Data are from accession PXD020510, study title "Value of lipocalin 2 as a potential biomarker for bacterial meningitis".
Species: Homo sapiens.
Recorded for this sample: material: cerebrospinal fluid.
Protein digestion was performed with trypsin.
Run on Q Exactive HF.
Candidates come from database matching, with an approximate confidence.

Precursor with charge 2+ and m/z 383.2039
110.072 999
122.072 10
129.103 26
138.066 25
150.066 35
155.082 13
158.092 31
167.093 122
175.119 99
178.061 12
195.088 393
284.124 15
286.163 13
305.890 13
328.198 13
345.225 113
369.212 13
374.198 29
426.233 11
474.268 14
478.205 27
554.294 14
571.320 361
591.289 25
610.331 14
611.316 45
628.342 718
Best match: HGPEGLR, 99%
Elemental formula: C32H52N12O10; Matched intensity: 95%; Backbone bonds with an ion: 6 of 6; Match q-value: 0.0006; Measured neutral mass: 764.393 Da; Peptide ends: one end was not made by the enzyme
Peak assignments:
110.072 → imm H
155.082 → GP internal
158.092 → y1-NH3
167.093 → a2
175.119 → y1
195.088 → b2
284.124 → GPE internal
286.163 → y5++
328.198 → y3-NH3
345.225 → y3
374.198 → p-H2O++
474.268 → y4
478.205 → b5
554.294 → y5-NH3
571.320 → y5
591.289 → b6
610.331 → y6-H2O
611.316 → y6-NH3
628.342 → y6